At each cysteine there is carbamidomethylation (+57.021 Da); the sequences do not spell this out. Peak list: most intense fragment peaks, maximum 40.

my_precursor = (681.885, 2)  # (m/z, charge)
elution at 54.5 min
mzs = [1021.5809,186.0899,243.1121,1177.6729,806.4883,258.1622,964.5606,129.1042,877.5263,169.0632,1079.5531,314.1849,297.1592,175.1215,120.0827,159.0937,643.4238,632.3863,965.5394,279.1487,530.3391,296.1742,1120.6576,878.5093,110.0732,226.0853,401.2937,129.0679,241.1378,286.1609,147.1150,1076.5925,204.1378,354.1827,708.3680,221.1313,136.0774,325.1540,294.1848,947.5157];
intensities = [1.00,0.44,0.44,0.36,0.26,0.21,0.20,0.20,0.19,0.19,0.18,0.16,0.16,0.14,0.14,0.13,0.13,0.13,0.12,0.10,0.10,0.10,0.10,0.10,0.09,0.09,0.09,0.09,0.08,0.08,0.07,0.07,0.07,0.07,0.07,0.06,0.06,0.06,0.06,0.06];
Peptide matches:
* GQGVGSAYLELIR 0.99
Molecular formula: C60H99N17O19; Monoisotopic mass: 1361.7303 Da; Explained intensity: 60%; Backbone bonds with an ion: 10 of 12; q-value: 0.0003; Protein: Glycosyltransferase family 4 protein (RAK27_07430, A0AAW9JV64); Protein positions: 15-27; Precursor neutral mass: 1361.755 Da; Residues the ladder does not order: G1-Q2
Fragment ions:
ion	m/z
immonium Y	136.0774
b2-NH3	169.0632
y1	175.1215
b2	186.0899
b3-NH3	226.0853
b3	243.1121
b4-NH3	325.1540
y3	401.2937
y4	530.3391
y5	643.4238
y6	806.4883
y7	877.5263
y8	964.5606
y9	1021.5809
y10	1120.6576
y11	1177.6729

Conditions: The sample: material: bacterial cells; medium: meat simulation medium; time: exponential growth phase. Proteins were subjected to digestion with trypsin. The peptide ions were fragmented by HCD; the mass spectrometer was Q Exactive HF-X.